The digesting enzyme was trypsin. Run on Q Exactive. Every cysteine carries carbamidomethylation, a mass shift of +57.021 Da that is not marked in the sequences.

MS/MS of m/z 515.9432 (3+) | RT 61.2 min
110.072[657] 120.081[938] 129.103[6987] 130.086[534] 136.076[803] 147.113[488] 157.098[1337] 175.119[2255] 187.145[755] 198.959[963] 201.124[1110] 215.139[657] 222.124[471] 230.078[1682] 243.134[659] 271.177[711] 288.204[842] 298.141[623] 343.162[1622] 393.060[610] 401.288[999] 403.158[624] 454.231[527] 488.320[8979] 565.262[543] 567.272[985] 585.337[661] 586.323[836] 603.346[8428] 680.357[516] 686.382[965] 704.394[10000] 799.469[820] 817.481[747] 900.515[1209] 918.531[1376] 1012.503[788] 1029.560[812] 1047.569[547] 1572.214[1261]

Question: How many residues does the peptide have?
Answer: Number of residues: 14.

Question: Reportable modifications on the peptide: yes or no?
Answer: Yes, the following: deamidation on N10.

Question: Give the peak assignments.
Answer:
m/z 175.119: y1 +R
m/z 288.204: y2 +L
m/z 401.288: y3 +L
m/z 488.320: y4 +S
m/z 603.346: y5 +N[Deamidated]
m/z 704.394: y6 +T
m/z 817.481: y7 +L
m/z 918.531: y8 +T
m/z 1047.569: y9 +E
m/z 157.098: b2 +GV
m/z 271.177: y2-NH3
m/z 585.337: y5-H2O
m/z 586.323: y5-NH3
m/z 686.382: y6-H2O
m/z 799.469: y7-H2O
m/z 900.515: y8-H2O
m/z 1029.560: y9-H2O
m/z 129.103: a2
m/z 187.145: internal TL-CO
m/z 201.124: internal SL
m/z 215.139: internal TL
m/z 230.078: internal ND
m/z 243.134: internal LE
m/z 343.162: internal NDL

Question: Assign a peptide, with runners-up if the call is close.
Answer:
  GVNDLETLTN[Deamidated]SLLR 99%